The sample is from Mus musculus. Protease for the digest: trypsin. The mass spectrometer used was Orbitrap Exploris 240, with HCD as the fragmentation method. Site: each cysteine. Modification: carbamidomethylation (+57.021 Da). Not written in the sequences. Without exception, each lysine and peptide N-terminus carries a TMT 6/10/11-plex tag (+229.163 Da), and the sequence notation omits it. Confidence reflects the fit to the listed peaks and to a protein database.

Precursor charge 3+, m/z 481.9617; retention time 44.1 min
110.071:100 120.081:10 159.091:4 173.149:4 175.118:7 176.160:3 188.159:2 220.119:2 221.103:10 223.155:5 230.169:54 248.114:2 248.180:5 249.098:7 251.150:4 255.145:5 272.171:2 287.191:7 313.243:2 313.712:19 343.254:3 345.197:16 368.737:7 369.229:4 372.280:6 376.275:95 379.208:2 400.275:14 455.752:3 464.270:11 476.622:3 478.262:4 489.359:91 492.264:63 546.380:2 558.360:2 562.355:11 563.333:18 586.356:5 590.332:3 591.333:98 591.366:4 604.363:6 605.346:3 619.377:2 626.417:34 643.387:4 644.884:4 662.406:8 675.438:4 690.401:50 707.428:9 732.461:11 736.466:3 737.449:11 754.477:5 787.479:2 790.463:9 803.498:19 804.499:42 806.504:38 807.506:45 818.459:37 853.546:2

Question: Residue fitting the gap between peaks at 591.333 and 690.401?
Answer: Gap: 99.068 | Match: valine (V) | Residue mass: 99.068

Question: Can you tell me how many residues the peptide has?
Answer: Number of residues: 8.

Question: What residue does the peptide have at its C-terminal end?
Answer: K (lysine).

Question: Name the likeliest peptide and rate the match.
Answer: DFVVQHLK (confidence 0.99)

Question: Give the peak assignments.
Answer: 376.28 [y1], 489.36 [y2], 626.42 [y3], 313.71 [y3++], 754.48 [y4], 853.55 [y5], 345.20 [b1], 492.26 [b2], 591.33 [b3], 690.40 [b4], 818.46 [b5], 478.26 [b6++], 736.47 [y4-H2O], 737.45 [y4-NH3], 369.23 [y4-NH3++], 464.27 [a2], 563.33 [a3], 662.41 [a4], 790.46 [a5], 223.16 [HL-CO internal], 251.15 [HL internal], 379.21 [QHL internal], 110.07 [immonium H], 120.08 [immonium F], 230.17 [intact tag]

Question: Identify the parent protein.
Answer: Sushi domain-containing protein 2 (Susd2, Q9DBX3), residues 75 to 82.

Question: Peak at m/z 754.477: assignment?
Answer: The peak at m/z 754.477 comes from y4, that is, the last 4 residues (QHLK), charge 1+.

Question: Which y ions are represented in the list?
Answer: y1, y2, y3, y4 and y5.

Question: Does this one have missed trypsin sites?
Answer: The peptide contains none.